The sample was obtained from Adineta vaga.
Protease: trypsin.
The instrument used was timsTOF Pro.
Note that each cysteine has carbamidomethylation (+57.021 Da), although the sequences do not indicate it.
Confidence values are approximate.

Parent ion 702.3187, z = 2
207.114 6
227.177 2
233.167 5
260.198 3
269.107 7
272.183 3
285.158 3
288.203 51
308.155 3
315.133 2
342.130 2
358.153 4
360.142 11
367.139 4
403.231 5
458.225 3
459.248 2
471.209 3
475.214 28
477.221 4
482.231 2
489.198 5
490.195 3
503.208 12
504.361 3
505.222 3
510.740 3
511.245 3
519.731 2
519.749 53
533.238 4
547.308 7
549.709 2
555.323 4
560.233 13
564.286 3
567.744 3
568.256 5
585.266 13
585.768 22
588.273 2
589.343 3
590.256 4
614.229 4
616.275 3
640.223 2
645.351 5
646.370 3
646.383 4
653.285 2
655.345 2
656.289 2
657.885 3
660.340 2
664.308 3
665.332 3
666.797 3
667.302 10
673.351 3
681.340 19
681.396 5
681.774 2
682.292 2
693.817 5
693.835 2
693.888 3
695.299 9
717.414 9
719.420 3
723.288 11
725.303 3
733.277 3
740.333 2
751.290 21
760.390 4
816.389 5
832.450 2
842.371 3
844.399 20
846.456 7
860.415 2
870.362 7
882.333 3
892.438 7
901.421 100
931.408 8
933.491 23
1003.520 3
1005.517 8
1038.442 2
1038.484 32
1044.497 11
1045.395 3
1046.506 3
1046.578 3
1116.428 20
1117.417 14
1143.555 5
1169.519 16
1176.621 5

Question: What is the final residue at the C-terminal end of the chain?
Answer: It is arginine (R).

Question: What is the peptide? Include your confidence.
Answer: AYMHGYFMDIR
Probability correct: 99%
Other candidates: -

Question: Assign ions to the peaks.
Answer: y7 901.421, y8++ 519.749, y2 288.203, y8 1038.484, a4 475.214, y6 844.399, b9 1116.428, y5 681.340, y9 1169.519, b5 560.233, y9++ 585.266, b4 503.208, b6 723.288, a6 695.299, int(MH) 269.107, b7 870.362, a2 207.114, y3 403.231, int(HGY) 358.153, y5-NH3 664.308, y8-H2O++ M+1 511.245, a7 842.371, y10++ 666.797, y8-H2O++ 510.740, int(HGYF) 505.222, b9-H2O++ 549.709

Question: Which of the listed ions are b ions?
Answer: b4, b5, b6, b7 and b9.

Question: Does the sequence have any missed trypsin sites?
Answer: No missed cleavages.

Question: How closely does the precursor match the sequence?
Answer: The m/z calculates to 702.3154, so the error is +4.7 ppm.